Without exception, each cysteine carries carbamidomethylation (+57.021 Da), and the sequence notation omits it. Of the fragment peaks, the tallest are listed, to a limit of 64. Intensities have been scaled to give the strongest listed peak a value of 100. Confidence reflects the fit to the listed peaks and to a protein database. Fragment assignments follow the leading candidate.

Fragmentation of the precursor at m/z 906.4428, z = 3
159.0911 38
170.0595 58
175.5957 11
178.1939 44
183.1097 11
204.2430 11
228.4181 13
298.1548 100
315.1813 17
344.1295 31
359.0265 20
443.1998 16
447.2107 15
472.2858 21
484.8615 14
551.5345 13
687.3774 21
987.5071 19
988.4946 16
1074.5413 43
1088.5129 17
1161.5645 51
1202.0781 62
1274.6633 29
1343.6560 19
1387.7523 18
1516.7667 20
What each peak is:
- y4, 472.29
- y6 +TN, 687.38
- y8 +HY, 987.51
- y9 +S, 1074.54
- y10 +S, 1161.56
- y11 +L, 1274.66
- y12 +L, 1387.75
- y13 +E, 1516.77
- y21²⁺, 1202.08
- b2 +WK, 315.18
- b2-NH3, 298.15
- internal-PMD, 344.13
- W immonium, 159.09
Peptide call: WKPMDVEDSLELLSSHYTNPTVR (0.90)
Elemental formula: C120H185N31O39S
Mass error: -3.7 ppm
Matched intensity: 63%
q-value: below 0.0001
Species: Homo sapiens
Observed mass: 2716.307 Da

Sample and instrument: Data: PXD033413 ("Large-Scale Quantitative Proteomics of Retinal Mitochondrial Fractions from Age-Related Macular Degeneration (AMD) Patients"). This sample is of Homo sapiens origin. Recorded for this sample: material: retinal pigment epithelium, organelle-enriched fraction; clinical group: early AMD (Minnesota Grading System stage 2). The proteins were cleaved with trypsin. Acquisition was done on Orbitrap Fusion Lumos.